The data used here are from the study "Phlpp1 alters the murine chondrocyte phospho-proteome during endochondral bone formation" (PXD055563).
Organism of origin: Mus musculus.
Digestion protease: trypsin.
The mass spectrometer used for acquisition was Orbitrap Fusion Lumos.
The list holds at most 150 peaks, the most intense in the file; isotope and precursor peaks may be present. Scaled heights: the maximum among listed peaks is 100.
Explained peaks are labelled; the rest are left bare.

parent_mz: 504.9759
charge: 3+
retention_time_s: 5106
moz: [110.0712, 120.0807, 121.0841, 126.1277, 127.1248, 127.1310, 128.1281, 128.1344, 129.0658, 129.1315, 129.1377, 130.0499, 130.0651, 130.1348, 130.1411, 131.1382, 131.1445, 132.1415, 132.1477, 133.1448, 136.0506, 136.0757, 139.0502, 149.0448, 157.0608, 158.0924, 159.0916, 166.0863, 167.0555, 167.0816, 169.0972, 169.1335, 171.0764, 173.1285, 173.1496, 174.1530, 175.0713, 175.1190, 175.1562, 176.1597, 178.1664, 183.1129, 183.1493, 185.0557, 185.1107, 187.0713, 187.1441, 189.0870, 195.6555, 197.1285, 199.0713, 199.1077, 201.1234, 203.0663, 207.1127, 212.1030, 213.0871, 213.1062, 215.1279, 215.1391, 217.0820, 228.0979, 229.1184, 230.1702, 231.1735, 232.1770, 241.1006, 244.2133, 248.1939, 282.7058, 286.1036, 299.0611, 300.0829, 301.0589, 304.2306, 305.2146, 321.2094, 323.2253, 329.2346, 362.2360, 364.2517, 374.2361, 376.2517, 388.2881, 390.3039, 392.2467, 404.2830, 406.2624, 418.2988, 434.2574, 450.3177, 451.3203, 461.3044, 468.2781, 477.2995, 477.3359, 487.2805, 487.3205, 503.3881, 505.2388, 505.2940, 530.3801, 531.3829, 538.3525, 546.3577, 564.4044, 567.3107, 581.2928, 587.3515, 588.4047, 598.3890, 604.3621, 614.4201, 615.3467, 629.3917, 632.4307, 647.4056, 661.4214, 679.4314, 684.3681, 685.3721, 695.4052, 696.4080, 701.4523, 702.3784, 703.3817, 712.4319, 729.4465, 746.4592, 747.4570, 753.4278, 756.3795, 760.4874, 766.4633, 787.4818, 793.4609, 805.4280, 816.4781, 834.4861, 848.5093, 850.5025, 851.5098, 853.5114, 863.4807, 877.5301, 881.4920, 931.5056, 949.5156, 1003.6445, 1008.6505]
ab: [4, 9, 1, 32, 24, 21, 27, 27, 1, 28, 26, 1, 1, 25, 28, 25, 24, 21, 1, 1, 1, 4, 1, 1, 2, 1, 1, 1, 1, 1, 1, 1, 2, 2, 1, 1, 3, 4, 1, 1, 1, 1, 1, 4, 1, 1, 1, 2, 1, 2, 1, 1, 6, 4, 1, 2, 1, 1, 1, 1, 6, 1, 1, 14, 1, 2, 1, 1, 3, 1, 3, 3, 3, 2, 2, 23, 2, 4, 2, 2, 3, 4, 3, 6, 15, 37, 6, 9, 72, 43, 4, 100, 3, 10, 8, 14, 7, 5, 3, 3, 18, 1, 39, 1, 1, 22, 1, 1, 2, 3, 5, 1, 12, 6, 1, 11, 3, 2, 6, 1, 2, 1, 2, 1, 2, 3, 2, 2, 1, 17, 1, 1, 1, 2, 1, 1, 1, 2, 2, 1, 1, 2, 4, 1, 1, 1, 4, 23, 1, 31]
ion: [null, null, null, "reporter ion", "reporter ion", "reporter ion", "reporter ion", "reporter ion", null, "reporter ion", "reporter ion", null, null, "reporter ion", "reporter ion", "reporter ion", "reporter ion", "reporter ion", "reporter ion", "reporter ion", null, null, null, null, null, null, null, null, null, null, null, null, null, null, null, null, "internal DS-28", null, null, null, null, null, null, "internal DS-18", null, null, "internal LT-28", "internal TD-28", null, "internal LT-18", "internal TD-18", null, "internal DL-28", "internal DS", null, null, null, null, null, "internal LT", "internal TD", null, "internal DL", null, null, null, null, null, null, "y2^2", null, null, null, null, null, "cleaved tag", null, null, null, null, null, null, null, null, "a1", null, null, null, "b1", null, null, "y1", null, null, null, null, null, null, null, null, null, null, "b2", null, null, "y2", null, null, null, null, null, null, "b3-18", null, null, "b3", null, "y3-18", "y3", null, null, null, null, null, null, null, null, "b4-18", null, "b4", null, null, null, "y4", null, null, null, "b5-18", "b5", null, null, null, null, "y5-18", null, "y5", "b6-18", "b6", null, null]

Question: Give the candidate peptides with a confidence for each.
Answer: [TMTpro]-LLTDSDLK[TMTpro]
Match confidence: 99%

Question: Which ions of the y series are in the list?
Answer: y1, y2, y3, y4 and y5.